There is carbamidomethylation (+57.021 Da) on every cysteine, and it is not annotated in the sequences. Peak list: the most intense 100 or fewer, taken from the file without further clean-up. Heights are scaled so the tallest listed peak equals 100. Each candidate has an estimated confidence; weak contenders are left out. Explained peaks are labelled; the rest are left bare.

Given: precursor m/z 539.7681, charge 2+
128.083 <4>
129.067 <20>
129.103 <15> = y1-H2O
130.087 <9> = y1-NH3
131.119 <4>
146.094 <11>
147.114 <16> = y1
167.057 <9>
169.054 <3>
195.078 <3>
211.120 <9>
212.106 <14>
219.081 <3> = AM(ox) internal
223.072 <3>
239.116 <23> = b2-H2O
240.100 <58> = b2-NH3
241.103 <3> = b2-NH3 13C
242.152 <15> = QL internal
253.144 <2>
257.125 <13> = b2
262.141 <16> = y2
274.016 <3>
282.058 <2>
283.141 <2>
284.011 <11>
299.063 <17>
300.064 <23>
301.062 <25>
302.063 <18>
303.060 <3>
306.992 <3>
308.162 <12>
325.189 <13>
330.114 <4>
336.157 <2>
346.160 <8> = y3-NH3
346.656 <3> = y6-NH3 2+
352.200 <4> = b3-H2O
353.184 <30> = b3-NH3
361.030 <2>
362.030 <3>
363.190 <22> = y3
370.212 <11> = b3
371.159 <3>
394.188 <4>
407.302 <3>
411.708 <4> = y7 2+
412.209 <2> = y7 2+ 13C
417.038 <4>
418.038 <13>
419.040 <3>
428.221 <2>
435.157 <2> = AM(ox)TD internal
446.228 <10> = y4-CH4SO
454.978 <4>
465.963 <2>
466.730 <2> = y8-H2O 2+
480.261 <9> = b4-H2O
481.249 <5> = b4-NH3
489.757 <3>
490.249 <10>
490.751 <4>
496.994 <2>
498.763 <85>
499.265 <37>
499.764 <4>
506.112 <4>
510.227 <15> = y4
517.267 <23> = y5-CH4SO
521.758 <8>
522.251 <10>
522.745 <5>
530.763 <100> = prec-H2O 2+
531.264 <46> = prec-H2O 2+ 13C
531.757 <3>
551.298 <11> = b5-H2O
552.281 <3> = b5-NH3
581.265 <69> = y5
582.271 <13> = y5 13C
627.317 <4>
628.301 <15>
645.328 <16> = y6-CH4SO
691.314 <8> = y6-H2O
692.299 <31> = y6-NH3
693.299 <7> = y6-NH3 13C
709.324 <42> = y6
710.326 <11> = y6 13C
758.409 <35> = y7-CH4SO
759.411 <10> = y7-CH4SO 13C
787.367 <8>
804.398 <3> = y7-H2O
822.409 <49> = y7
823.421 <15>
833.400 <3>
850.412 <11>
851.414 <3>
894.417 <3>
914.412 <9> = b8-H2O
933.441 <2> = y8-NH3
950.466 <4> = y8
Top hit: QQLQAM(ox)TDK
Match confidence: 99%
Precursor mass error: +8.5 ppm | Share of listed intensity explained: 61% | Protein match: Coiled-coil domain-containing protein 27 (CCDC27, Q2M243) | Residues: 476-484 | Precursor neutral mass: 1077.522 Da

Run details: Species: Homo sapiens. Enzyme: trypsin. Peptides were fragmented with HCD.